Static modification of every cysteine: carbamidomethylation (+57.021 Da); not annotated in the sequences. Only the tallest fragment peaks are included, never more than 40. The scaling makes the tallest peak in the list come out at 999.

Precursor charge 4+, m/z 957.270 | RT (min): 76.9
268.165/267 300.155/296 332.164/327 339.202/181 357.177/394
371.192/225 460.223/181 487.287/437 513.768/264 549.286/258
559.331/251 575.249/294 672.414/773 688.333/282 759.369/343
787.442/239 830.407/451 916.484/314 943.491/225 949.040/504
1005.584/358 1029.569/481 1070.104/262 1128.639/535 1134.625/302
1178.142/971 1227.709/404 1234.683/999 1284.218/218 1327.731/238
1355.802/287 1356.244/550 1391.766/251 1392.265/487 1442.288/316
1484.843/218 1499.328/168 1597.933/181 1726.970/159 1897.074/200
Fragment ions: 268.165 b_3-CH4SO, 300.155 DIA internal, 332.164 b_3, 357.177 LQD internal, 371.192 DIAA internal, 460.223 b_4, 559.331 y_5, 575.249 b_5, 672.414 y_6, 688.333 b_6, 759.369 b_7, 787.442 y_7, 830.407 b_8, 916.484 y_8, 943.491 b_9, 949.040 y_17 2+, 1005.584 y_18 2+, 1029.569 y_9, 1070.104 y_19 2+, 1128.639 y_10, 1134.625 y_20 2+, 1178.142 y_21 2+, 1227.709 y_11, 1234.683 y_22 2+, 1284.218 y_23 2+, 1327.731 y_24 2+, 1355.802 y_12, 1356.244 y_25 2+, 1391.766 y_26 2+, 1392.265 y_26 2+ isotope, 1442.288 y_27 2+, 1484.843 y_13, 1597.933 y_14, 1726.970 y_15, 1897.074 y_17
Sequence: AM[+15.9949]LQDIAALTAGSVISEEIGLELEKVVLEDLGQAKR [secure, 99%]
Share of listed intensity explained: 91%; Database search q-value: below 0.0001; From protein: Chaperonin GroEL (groL1, B6ENX0); Location: 287-322; Organism: Aliivibrio salmonicida; Precursor neutral mass: 3825.051 Da; Order not shown by the fragments: A1-L3, G20-L21, G32-R36

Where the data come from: The sample analysed here came from Aliivibrio salmonicida LFI1238. Proteins were proteolysed with trypsin. Instrument: Q Exactive, HCD.